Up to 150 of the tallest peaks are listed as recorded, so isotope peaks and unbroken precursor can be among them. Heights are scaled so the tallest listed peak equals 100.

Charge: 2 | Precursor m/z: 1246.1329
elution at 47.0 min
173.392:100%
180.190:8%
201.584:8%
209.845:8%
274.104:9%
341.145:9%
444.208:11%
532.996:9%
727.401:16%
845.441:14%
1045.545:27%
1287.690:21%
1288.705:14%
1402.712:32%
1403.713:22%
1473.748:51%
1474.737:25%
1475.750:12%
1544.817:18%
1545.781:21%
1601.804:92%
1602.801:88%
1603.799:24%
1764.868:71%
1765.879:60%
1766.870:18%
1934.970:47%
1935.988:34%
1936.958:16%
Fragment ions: y7 (845.441), y9 +SL (1045.545), y11 +EL (1287.690), y12 +D (1402.712), y13 +A (1473.748), y15 +GA (1601.804), y16 +Y (1764.868), y18 +GL (1934.970), b5 (444.208), b8 +LGL (727.401), int(SAD) (274.104), y12 isotope (1403.713), y15 isotope (1602.801), y15 2nd isotope (1603.799), y16 isotope (1765.879), y16 2nd isotope (1766.870), y18 isotope (1935.988)
Hits:
* ASADVLGLYGAADELSLEEVEALR (confidence 90%)
Mods: none; Monoisotopic mass: 2490.2490 Da; Bonds covered: 9 of 23; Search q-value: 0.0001; Protein's organism: Ferrimicrobium acidiphilum; Observed mass: 2490.251 Da; Order not shown by the fragments: A1-V5, G7-L8, G10-A11, E14-L15, S16-L17, E18-R24

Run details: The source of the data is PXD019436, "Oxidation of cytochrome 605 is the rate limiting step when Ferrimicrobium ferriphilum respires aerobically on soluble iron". Organism: Ferrimicrobium acidiphilum DSM 19497. Experimental condition: run type: fraction series; strain: DSM 19497; material: cells; fraction: basic reverse phase fraction 09. Digested with trypsin. Fragment spectra were generated by HCD and measured on Orbitrap Fusion.